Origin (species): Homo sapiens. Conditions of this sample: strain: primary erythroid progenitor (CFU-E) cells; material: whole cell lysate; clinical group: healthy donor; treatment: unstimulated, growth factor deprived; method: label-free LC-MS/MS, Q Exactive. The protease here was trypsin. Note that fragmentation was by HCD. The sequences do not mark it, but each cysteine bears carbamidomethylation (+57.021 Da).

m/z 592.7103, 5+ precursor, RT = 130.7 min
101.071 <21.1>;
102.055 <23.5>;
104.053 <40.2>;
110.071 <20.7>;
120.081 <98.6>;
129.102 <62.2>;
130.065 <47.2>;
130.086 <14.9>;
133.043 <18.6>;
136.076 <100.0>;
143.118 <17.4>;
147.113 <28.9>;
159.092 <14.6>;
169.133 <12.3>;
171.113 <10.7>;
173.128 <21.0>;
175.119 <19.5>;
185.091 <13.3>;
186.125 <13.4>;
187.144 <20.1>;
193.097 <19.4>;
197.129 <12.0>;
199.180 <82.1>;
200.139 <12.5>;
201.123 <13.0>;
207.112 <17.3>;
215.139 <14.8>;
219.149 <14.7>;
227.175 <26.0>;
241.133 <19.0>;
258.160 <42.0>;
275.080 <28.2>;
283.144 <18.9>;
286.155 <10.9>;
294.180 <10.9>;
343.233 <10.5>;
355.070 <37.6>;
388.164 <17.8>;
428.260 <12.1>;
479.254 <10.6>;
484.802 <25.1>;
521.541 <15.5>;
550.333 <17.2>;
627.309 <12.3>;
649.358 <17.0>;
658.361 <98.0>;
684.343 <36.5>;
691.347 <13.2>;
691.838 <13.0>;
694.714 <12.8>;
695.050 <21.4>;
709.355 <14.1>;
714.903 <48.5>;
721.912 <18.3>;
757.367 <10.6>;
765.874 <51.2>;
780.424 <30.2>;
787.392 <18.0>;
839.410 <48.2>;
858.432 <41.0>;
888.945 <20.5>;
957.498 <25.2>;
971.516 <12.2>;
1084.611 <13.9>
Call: IISSDRDLLAVVFYGTEKDKN[+0.9840]SVNFK
Assignment confidence: about even, 50%
Alternative assignments: IISSDRDLLAVVFYGTEKDKNSVN[+0.9840]FK (about even, 40%)
Positional isomers that this scan does not fully resolve.
Annotation for the leading candidate: y1 +K 147.113, y2 +F 294.180, y6 709.355, y12^2+ 684.343, y13^2+ +Y 765.874, y14^2+ +F 839.410, y15^2+ +V 888.945, b2 +II 227.175, b7 787.392, b10 +LLA 1084.611, y1-H2O 129.102, y1-NH3 130.086, y6-H2O 691.347, y13-NH3^2+ 757.367, a2 199.180, immonium E 102.055, immonium F 120.081, immonium Y 136.076